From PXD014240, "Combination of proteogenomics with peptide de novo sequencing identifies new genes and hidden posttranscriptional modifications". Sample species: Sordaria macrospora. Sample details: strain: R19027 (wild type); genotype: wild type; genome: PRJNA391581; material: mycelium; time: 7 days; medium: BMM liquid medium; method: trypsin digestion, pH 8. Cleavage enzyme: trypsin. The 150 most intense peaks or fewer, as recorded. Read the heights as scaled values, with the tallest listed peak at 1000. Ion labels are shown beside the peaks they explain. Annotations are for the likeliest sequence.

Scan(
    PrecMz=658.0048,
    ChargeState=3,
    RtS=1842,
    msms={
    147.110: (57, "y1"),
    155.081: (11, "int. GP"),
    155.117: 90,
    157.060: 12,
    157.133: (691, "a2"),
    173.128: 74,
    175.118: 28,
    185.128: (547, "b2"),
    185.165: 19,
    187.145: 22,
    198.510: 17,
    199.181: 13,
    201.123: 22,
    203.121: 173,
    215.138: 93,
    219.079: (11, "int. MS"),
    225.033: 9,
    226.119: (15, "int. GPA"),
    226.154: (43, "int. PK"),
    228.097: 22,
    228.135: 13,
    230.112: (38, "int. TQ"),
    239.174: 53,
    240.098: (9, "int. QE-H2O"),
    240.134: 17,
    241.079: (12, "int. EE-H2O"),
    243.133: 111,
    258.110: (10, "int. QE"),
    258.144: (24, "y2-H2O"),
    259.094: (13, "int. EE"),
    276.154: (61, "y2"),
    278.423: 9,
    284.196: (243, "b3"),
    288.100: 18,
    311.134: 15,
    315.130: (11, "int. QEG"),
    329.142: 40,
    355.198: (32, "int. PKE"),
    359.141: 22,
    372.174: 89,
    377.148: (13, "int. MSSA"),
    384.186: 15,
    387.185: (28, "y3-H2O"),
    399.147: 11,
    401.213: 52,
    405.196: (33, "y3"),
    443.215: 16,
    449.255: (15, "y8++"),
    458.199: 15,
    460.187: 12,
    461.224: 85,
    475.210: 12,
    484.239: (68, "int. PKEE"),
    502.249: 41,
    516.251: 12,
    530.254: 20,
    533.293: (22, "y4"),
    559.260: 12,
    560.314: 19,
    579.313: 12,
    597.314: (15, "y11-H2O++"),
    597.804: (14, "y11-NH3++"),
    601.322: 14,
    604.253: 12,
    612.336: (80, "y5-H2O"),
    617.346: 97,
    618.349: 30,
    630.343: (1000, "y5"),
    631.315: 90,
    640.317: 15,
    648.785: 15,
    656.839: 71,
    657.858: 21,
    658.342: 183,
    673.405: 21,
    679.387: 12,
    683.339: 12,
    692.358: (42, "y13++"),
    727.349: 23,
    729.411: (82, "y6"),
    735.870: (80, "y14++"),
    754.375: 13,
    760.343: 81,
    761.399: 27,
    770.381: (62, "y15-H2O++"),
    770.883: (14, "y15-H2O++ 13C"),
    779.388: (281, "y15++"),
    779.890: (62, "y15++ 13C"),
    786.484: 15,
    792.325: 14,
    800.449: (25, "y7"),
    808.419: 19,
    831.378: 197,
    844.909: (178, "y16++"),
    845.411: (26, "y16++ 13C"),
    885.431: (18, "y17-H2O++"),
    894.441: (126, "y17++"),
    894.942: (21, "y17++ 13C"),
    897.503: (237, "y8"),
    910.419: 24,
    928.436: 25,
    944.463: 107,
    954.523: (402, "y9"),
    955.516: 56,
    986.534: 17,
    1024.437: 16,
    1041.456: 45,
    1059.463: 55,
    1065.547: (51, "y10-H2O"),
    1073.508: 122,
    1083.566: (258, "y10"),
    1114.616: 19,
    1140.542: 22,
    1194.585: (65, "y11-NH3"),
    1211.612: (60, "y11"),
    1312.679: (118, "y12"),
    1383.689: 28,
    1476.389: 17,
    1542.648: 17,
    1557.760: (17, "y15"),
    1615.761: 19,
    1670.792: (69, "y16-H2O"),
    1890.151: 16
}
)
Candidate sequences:
1. AIVMSSATQEGPAVPKEEK: high
Modifications: none; Formula: C84H142N22O30S; Calculated mass: 1970.9983 Da; Precursor error: -2.9 ppm; Intensity explained: 65%; Cleavages seen: 17 of 18; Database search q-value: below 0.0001; Species: Sordaria macrospora; Precursor neutral mass: 1970.993 Da; Termini: one end was not made by the enzyme; Order not shown by the fragments: A1-I2